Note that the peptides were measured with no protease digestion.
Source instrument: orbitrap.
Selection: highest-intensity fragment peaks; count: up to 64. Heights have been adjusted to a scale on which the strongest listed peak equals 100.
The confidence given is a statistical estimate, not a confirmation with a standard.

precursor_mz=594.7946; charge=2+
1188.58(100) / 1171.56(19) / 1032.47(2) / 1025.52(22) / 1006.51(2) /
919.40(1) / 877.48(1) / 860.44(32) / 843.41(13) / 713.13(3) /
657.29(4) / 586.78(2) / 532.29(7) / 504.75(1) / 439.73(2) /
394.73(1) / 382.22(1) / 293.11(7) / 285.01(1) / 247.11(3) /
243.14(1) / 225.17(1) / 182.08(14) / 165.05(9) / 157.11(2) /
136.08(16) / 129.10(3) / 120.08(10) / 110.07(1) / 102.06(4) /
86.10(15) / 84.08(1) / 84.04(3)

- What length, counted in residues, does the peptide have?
  Peptide length = 9 residues.

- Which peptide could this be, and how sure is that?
  RLFDRGDFY (prob. 0.99)

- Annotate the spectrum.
  y1 = 182.08, y5 = 657.29, y7 = 919.40, y8 = 1032.47, b4 = 532.29, b7 = 860.44, b7-NH3 = 843.41, prec = 1188.58, L/I immonium = 86.10, F immonium = 120.08, Y immonium = 136.08